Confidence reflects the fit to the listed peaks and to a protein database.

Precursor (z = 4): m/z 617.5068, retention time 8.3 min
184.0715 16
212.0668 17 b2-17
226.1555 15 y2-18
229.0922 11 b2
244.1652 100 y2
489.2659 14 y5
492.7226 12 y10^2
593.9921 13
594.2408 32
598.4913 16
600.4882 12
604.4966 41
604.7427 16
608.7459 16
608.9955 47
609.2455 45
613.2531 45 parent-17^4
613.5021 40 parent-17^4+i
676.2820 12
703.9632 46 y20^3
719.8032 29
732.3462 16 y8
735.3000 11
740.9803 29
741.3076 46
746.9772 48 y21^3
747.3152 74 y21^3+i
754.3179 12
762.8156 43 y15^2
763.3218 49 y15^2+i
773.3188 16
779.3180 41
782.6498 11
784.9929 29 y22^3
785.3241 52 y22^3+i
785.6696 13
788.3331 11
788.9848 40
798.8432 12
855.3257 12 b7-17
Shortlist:
#1 NNEN(deam)RENASSNHDHDDGASGTPK	0.30
#2 NNENRENASSN(deam)HDHDDGASGTPK	0.25
#3 NNENREN(deam)ASSNHDHDDGASGTPK	0.20
Protein match: Inhibitor of growth protein 1 (ING1, Q9UK53)
Organism: Homo sapiens

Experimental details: Sampled organism(s): Homo sapiens. Conditions of this sample: material: peripheral blood mononuclear cell nuclear extract; treatment: none (nuclear proteome); extract: nuclear extract, FASP digest; method: label-free, SAX fractionation; fraction: SAX pH 8. Digestion was done with trypsin. MS2 fragmentation method: HCD.